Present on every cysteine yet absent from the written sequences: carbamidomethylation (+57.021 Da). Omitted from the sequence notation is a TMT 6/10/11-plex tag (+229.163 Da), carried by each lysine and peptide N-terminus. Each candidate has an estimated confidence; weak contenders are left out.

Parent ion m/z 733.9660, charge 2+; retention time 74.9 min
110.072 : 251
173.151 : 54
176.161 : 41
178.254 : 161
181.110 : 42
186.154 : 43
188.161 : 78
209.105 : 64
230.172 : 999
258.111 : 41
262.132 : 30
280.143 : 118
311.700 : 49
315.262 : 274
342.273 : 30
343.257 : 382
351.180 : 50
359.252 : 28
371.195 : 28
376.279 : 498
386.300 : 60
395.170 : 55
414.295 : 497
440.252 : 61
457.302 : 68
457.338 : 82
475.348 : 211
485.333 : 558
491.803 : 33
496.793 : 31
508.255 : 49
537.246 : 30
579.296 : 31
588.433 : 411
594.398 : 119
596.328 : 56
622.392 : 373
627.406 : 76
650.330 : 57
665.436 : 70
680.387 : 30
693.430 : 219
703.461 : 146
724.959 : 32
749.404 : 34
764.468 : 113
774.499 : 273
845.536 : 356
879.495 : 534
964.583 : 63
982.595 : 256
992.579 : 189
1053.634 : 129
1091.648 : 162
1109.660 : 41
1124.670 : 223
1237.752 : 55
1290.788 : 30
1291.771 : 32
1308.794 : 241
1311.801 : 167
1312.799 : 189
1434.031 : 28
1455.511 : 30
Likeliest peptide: IAAHAADLVK [0.99]
Formula: C61[13C]8H117N15[15N]2O17 | Precursor error: +10.4 ppm | Share of listed intensity explained: 82% | Bonds covered: 9 of 9 | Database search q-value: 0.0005 | From protein: Phosphomethylpyrimidine synthase (thiC, B8FUD2) | Precursor neutral mass: 1465.917 Da | Residues whose order the peaks leave open: none
Annotation:
376.279 y1
475.348 y2
588.433 y3
703.461 y4
774.499 y5
845.536 y6
982.595 y7
491.803 y7++
1053.634 y8
1124.670 y9
343.257 b1
414.295 b2
485.333 b3
622.392 b4
693.430 b5
764.468 b6
879.495 b7
440.252 b7++
992.579 b8
496.793 b8++
1091.648 b9
359.252 y1-NH3
964.583 y7-H2O
315.262 a1
386.300 a2
457.338 a3
594.398 a4
665.436 a5
724.959 p-H2O++
181.110 internal AH-CO
209.105 internal AH
258.111 internal AAD
280.143 internal AAH
351.180 internal AAHA
371.195 internal AADL
395.170 internal HAAD
110.072 imm H
230.172 tag ion

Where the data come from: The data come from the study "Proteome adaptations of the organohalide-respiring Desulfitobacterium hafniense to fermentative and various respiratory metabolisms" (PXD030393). The material is from Desulfitobacterium hafniense DCB-2. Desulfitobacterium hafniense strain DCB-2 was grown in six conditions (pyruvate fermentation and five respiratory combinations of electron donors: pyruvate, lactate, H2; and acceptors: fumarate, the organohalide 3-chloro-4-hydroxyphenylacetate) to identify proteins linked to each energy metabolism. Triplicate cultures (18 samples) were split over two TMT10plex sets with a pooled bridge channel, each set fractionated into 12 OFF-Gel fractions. Sample conditions: strain: DCB-2; material: cells; extract: OFF-Gel peptide fraction; fraction: 09. Protease: trypsin. Mass spectrometer: Orbitrap Fusion Lumos. Fragmentation method: HCD.